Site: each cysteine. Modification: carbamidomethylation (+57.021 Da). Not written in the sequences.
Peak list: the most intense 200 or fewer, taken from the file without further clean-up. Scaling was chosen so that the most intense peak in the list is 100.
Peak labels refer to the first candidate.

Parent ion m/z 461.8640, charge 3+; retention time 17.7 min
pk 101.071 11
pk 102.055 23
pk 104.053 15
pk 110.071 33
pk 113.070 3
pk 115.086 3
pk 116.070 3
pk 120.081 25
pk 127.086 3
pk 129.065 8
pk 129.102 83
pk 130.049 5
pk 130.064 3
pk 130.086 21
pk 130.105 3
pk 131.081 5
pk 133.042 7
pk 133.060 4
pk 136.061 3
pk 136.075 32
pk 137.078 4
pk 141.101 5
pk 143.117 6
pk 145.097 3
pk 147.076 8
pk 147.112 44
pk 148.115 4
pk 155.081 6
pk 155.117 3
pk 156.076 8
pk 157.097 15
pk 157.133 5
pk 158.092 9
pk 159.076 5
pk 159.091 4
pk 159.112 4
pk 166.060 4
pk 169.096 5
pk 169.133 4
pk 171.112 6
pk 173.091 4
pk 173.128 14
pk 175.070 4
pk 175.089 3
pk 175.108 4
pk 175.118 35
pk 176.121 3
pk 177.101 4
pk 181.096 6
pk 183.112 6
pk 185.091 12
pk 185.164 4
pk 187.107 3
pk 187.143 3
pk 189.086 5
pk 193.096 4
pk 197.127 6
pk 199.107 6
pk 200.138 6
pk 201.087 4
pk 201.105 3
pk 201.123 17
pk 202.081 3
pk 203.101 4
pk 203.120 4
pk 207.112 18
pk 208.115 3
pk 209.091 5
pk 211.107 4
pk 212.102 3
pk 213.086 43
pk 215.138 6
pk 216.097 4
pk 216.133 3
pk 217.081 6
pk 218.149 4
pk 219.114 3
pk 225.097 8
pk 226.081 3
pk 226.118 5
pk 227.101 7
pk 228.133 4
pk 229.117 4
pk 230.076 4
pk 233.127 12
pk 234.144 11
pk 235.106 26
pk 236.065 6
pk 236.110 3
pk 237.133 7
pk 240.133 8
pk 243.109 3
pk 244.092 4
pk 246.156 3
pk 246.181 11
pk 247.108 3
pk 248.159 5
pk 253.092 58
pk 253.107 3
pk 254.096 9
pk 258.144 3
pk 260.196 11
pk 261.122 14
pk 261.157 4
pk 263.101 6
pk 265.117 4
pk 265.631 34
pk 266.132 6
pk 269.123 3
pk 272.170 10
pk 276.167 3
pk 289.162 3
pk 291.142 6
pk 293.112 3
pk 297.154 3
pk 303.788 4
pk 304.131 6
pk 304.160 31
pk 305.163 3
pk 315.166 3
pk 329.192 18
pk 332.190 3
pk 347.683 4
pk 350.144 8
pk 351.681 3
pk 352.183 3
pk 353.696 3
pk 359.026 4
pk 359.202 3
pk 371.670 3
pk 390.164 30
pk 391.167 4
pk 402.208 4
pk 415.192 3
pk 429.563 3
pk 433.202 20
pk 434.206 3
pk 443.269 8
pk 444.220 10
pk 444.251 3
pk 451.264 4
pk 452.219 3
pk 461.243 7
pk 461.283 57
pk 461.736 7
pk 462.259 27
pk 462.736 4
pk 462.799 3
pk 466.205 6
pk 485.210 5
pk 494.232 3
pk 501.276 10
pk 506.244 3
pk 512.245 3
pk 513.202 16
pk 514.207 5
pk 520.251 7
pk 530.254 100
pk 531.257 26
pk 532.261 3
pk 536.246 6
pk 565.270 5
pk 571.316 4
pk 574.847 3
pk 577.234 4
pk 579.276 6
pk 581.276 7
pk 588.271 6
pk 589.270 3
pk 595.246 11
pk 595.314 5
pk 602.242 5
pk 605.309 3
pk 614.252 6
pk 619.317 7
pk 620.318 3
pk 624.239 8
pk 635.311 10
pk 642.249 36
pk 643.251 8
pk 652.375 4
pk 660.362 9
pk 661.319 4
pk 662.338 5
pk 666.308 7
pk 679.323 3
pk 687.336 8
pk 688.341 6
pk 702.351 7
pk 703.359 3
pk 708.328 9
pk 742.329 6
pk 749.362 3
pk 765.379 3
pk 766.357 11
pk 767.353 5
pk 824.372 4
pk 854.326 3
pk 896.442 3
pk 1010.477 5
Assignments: 102.055 -> immonium E; 110.071 -> immonium H; 136.075 -> immonium Y; 137.078 -> immonium Y isotope; 158.092 -> y1-NH3; 175.118 -> y1; 176.121 -> y1 isotope; 225.097 -> a2; 253.092 -> b2; 254.096 -> b2 isotope; 265.631 -> y4++; 266.132 -> y4++ isotope; 304.160 -> y2; 305.163 -> y2 isotope; 350.144 -> b3; 371.670 -> y6++; 390.164 -> int(PYE); 391.167 -> int(PYE) isotope; 415.192 -> y3-H2O; 433.202 -> y3; 434.206 -> y3 isotope; 485.210 -> a4; 512.245 -> y4-H2O; 513.202 -> b4; 514.207 -> b4 isotope; 530.254 -> y4; 531.257 -> y4 isotope; 532.261 -> y4 2nd isotope; 602.242 -> int(PYEPD); 614.252 -> a5; 624.239 -> b5-H2O; 642.249 -> b5; 643.251 -> b5 isotope; 742.329 -> y6; 854.326 -> b7
Peptide: DHPYEPDPEER, probability 99%
Mass error: -2.7 ppm | Cleavages seen: 8 of 10 | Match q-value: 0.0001 | Peptide ends: one end was not made by the enzyme | Order taken from the database: D1-H2, P6-D7

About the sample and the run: The sample derives from Actinia fragacea. Conditions of this sample: extract: SDT buffer protein extract, trypsin digest. Digestion: trypsin. Setup: Q Exactive HF, HCD.